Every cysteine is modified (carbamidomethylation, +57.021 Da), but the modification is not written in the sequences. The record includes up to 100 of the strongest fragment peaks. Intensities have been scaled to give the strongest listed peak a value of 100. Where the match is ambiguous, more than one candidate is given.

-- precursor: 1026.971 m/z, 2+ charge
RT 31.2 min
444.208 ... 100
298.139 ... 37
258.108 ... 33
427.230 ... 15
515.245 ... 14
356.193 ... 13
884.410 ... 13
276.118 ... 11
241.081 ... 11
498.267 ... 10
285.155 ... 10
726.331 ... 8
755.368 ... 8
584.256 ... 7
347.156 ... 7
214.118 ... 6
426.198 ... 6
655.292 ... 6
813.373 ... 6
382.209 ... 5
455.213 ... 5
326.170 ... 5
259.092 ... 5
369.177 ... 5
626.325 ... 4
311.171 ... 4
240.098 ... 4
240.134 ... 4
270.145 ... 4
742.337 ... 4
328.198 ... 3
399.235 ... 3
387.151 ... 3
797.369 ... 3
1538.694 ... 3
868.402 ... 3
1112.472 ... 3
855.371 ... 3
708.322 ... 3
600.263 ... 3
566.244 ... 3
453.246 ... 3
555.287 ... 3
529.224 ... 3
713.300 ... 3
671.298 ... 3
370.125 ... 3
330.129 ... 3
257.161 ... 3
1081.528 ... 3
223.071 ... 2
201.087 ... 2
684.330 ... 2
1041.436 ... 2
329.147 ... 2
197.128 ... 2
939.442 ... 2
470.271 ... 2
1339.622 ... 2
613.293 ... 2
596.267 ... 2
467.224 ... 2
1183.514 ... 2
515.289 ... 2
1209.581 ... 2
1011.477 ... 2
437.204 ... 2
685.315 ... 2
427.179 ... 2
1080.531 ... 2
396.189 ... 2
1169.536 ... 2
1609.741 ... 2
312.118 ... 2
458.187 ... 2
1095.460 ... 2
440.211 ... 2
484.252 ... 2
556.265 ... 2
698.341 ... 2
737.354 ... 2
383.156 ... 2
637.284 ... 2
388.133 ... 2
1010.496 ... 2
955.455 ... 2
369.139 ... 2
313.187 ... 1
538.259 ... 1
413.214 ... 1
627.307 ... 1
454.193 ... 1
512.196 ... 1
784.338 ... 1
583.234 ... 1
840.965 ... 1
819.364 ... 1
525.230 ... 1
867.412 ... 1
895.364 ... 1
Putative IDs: {"AAAAAAAQEEPVEEEAAPAEQ": "99%"}
Modified residues: none
Theoretical neutral mass: 2051.9284 Da
Species: Chaetomium thermophilum
Measured neutral mass: 2051.927 Da
Annotation:
  276.118 y2 +EQ
  347.156 y3 +A
  444.208 y4 +P
  515.245 y5 +A
  1169.536 y11
  214.118 b3 +AAA
  285.155 b4 +A
  356.193 b5 +A
  427.230 b6 +A
  498.267 b7 +A
  626.325 b8 +Q
  755.368 b9 +E
  884.410 b10 +E
  1080.531 b12 +PV
  1209.581 b13 +E
  1538.694 b16 +EEA
  1609.741 b17 +A
  258.108 y2-H2O
  259.092 y2-NH3
  329.147 y3-H2O
  330.129 y3-NH3
  426.198 y4-H2O
  427.179 y4-NH3
  737.354 b9-H2O
  257.161 a4
  328.198 a5
  399.235 a6
  470.271 a7
  197.128 internal PV
  201.087 internal EA
  240.134 internal AAP
  298.139 internal PAE
  311.171 internal AAPA
  326.170 internal EPV
  369.139 internal QEE-H2O
  369.177 internal EAAP
  370.125 internal EEE-H2O
  387.151 internal QEE
  388.133 internal EEE
  455.213 internal EEPV
  458.187 internal AQEE
  584.256 internal PVEEE
  655.292 internal PVEEEA

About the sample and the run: Taxon: Thermochaetoides thermophila. Conditions of this sample: material: purified mitochondrial complex I. Protease for the digest: trypsin. Spectra from Orbitrap Fusion Lumos, fragmentation method HCD.